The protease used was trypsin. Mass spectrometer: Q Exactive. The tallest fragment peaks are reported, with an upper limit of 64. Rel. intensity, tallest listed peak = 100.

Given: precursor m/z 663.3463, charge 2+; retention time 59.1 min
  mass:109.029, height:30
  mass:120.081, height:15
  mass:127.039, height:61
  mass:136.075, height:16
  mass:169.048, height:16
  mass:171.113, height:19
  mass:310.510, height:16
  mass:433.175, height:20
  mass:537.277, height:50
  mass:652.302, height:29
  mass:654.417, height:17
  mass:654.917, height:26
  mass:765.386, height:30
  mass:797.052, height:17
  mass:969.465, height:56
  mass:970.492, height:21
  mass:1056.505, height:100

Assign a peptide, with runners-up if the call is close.
LGVSGFLDQYAR
Confidence: very high, 99%

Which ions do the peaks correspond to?
y9: 1056.505
y8: 969.465
y4: 537.277
y6: 765.386
y5: 652.302
b2: 171.113
imm. Y: 136.075
imm. F: 120.081

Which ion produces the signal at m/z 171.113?
m/z 171.113 is b2: the first 2 residues (LG), charge 1+.

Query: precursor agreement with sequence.
The calculated m/z comes out at 663.3461, for an error of +0.4 ppm.